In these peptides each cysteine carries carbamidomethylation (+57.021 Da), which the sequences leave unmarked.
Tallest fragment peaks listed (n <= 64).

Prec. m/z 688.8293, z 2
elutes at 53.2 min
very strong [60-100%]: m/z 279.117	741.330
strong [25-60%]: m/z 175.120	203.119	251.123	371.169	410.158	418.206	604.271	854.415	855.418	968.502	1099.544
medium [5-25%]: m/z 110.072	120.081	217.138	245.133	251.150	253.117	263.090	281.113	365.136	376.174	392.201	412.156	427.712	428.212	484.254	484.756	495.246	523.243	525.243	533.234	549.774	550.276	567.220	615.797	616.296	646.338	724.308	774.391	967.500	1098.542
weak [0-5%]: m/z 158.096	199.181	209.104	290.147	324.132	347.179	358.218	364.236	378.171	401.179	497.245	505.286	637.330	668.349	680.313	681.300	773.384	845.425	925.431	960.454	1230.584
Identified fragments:
110.07 Imm-H
120.08 Imm-F
175.12 y1
209.10 internal HA
217.14 internal ML-CO
245.13 internal ML
251.12 a2
251.15 internal IH
263.09 internal MM
279.12 b2
290.15 y2
324.13 internal HAD
358.22 internal MLI
364.24 internal LIH
371.17 y6++
376.17 internal MML
401.18 y3-NH3
410.16 b3
418.21 y3
427.71 y7++
484.25 y8++
495.25 a4
523.24 b4
533.23 y4
549.77 y9++
604.27 y5
680.31 precursor-NH3++
724.31 y6-NH3
741.33 y6
773.38 b6
854.42 y7
967.50 y8
1098.54 y9
Candidates: {"FMMLIHADQDR": "firm, 99%"}
Mods: none | Elemental formula: C59H93N17O17S2 | Theoretical neutral mass: 1375.6377 Da | Share of listed intensity explained: 66% | Cleavages seen: 9 of 10 | Taxon: Homo sapiens | Residues the ladder does not order: F1-M2

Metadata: The sample is from Homo sapiens. The method of fragmentation was HCD.